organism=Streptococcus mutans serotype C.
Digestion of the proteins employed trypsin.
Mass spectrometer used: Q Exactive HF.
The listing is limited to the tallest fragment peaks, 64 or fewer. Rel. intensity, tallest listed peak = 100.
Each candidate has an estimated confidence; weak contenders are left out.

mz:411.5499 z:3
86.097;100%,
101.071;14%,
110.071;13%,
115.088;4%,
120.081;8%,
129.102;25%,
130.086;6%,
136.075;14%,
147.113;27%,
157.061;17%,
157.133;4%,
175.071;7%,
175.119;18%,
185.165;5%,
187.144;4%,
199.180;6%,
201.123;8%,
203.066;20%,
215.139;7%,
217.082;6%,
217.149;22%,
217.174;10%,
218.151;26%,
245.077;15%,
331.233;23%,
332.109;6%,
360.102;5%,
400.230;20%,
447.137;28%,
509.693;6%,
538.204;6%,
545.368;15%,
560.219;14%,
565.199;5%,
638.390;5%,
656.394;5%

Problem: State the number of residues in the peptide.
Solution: Its length is 11 residues.

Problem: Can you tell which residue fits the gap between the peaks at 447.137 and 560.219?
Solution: A gap of 113.082 fits leucine or isoleucine (L/I), residue mass 113.084.

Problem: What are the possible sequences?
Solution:
1. SDEDIQTILAK - 99%

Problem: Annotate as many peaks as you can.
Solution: y1 = 147.113, y2 = 218.151, y3 = 331.233, y5 = 545.368, b2 = 203.066, b3 = 332.109, b4 = 447.137, b5 = 560.219, y1-H2O = 129.102, y1-NH3 = 130.086, y2-NH3 = 201.123, y6-NH3 = 656.394, a2 = 175.071, internal TI-CO = 187.144, internal TI = 215.139, internal DE-CO = 217.082, internal DE = 245.077, internal DED = 360.102, immonium L/I = 86.097, immonium Q = 101.071

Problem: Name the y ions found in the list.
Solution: y1, y2, y3 and y5.

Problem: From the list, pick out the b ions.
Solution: b2, b3, b4 and b5.